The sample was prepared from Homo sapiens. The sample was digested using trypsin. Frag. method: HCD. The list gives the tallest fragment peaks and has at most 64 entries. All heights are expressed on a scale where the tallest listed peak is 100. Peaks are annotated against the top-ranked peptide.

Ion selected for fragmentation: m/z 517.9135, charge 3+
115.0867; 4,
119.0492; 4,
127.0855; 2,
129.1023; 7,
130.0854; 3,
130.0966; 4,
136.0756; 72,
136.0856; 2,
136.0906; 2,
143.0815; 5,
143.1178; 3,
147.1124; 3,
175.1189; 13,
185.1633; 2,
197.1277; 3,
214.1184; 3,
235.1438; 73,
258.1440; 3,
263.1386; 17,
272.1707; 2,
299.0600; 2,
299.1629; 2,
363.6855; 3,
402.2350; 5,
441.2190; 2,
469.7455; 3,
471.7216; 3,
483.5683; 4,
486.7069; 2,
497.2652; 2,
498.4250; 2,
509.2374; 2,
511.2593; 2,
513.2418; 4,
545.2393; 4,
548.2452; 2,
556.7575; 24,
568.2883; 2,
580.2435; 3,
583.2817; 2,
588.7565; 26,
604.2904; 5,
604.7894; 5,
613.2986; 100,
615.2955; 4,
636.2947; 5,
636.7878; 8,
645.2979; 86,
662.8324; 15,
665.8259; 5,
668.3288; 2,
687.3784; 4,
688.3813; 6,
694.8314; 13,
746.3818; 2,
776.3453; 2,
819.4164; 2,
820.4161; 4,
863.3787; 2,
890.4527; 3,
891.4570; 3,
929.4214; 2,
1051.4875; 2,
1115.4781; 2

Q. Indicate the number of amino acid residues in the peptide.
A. 12 amino acid residues.

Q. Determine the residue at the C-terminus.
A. Arginine, symbol R.

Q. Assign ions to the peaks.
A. 175.12 = y1 +R, 441.22 = y3 +HE, 299.16 = y4 2+ +R, 363.69 = y5 2+ +E, 471.72 = y7 2+ +SE, 545.24 = y8 2+ +M[+15.9949], 588.76 = y9 2+ +S, 645.30 = y10 2+ +L, 694.83 = y11 2+ +V, 263.14 = b2 +YV, 513.24 = y8-CH4SO 2+, 556.76 = y9-CH4SO 2+, 580.24 = y9-NH3 2+, 613.30 = y10-CH4SO 2+, 636.29 = y10-H2O 2+, 636.79 = y10-NH3 2+, 662.83 = y11-CH4SO 2+, 235.14 = a2, 136.08 = immonium Y

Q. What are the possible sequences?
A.
- YVLSM[+15.9949]SEERHER, 0.99

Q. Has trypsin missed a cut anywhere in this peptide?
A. Missed cleavages: 1; C-terminal to R9.

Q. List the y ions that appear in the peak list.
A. y1, y3, y4, y5, y7, y8, y9, y10 and y11.

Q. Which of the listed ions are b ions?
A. b2.